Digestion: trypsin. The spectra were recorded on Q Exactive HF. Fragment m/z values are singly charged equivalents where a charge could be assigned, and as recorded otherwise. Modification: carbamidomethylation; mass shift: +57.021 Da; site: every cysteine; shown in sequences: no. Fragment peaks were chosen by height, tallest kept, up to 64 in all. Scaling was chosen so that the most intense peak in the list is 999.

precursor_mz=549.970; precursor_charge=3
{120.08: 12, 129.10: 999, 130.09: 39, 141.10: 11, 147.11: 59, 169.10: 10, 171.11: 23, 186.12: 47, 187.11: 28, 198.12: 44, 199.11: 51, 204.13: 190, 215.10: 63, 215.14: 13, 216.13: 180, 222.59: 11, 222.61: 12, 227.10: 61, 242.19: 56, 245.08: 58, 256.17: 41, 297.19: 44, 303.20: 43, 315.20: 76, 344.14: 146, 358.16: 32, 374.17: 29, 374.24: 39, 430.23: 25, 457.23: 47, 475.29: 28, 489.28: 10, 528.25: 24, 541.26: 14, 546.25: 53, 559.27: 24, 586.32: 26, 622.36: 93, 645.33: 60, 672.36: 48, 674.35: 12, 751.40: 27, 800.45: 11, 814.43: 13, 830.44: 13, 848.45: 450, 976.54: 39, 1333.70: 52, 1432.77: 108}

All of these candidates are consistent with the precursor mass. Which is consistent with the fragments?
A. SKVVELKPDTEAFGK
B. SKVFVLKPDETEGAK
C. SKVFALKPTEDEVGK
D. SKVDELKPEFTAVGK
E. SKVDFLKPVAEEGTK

Option D: SKVDELKPEFTAVGK. Ion matches (b and y): 7 for A, 6 for B, 8 for C, 17 for D and 9 for E.

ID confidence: confident
Annotation: 147.11 is y1 | 204.13 is y2 | 303.20 is y3 | 374.24 is y4 | 475.29 is y5 | 622.36 is y6 | 751.40 is y7 | 848.45 is y8 | 976.54 is y9 | 1333.70 is y12 | 1432.77 is y13 | 216.13 is b2 | 315.20 is b3 | 430.23 is b4 | 559.27 is b5 | 672.36 is b6 | 800.45 is b7 | 129.10 is y1-H2O | 130.09 is y1-NH3 | 186.12 is y2-H2O | 187.11 is y2-NH3 | 830.44 is y8-H2O | 198.12 is b2-H2O | 199.11 is b2-NH3 | 297.19 is b3-H2O | 541.26 is b5-H2O | 171.11 is internal AV | 215.10 is internal VD | 227.10 is internal PE | 242.19 is internal LK | 245.08 is internal DE | 344.14 is internal VDE | 358.16 is internal DEL | 374.17 is internal PEF | 457.23 is internal VDEL | 546.25 is internal PEFTA | 120.08 is immonium F